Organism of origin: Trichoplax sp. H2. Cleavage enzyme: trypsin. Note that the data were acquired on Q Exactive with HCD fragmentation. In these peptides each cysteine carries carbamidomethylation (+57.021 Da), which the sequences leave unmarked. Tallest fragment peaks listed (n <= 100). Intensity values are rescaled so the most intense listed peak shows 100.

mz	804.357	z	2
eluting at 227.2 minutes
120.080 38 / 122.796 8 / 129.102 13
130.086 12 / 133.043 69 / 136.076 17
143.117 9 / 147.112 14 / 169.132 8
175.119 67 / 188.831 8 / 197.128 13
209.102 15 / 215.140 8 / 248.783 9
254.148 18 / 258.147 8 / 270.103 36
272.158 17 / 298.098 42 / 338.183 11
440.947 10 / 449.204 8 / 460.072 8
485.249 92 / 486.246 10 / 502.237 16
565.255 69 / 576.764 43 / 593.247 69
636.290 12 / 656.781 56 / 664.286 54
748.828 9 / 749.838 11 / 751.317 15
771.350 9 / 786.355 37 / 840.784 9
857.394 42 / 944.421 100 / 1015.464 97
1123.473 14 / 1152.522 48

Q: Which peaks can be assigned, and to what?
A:
mz,ion
944.421,y7
1015.464,y8
485.249,y3
565.255,a5
133.043,imm C(cam)
593.247,b5
175.119,y1
656.781,y10(2+)
664.286,b6
1152.522,y9
576.764,y9(2+)
298.098,int CH
857.394,y6
120.080,imm F
786.355,y5
270.103,int CH-CO
136.076,imm Y
751.317,b7
209.102,int HA
1123.473,b10
636.290,a6
338.183,y2
748.828,y12(2+)

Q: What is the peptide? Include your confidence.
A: (pyro)-QAICHASAWDFYR
Confidence: confident, 99%

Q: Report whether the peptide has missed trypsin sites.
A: None were missed.

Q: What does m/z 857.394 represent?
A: Assignment for m/z 857.394: y6, i.e. the last 6 residues (AWDFYR), charge 1+.